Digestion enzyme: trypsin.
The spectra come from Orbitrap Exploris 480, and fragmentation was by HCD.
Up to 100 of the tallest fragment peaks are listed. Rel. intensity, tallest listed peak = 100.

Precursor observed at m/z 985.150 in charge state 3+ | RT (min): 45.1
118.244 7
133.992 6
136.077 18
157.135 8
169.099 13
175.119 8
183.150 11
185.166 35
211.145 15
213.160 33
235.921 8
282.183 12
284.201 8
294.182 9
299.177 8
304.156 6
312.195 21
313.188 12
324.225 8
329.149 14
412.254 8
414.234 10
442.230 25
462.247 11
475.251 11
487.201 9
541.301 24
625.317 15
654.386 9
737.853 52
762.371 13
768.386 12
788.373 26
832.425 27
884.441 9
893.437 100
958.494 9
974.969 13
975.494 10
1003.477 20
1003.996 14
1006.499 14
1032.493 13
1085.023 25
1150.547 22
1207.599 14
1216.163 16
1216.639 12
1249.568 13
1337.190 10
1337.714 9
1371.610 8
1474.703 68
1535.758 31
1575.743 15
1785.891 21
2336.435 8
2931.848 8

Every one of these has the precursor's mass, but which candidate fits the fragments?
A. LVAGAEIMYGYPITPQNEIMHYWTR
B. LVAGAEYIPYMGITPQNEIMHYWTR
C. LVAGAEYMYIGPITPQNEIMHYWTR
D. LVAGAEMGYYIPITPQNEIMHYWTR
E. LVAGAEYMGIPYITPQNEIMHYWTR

A; LVAGAEIMYGYPITPQNEIMHYWTR. Matches among the b and y ions: 21 for A, 14 for B, 16 for C, 16 for D and 15 for E.

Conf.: high, 90%
Peak identities: 893.437 (y14²⁺) | 1474.703 (y11) | 737.853 (y11²⁺) | 185.166 (a2) | 213.160 (b2) | 788.373 (y12²⁺) | 1085.023 (y17²⁺) | 541.301 (b6) | 1150.547 (y18²⁺) | 312.195 (internal PIT) | 1785.891 (y14) | 1003.477 (y16²⁺) | 136.077 (immonium Y) | 625.317 (y4) | 1575.743 (y12) | 211.145 (internal PI) | 1006.499 (y7) | 329.149 (internal AGAE) | 974.969 (y15²⁺) | 1249.568 (y9) | 762.371 (y5) | 183.150 (internal PI-CO) | 462.247 (y3) | 294.182 (internal PIT-H2O) | 884.441 (y14-H2O²⁺) | 654.386 (b7) | 284.201 (b3) | 175.119 (y1) | 412.254 (b5) | 304.156 (y4-H2O²⁺)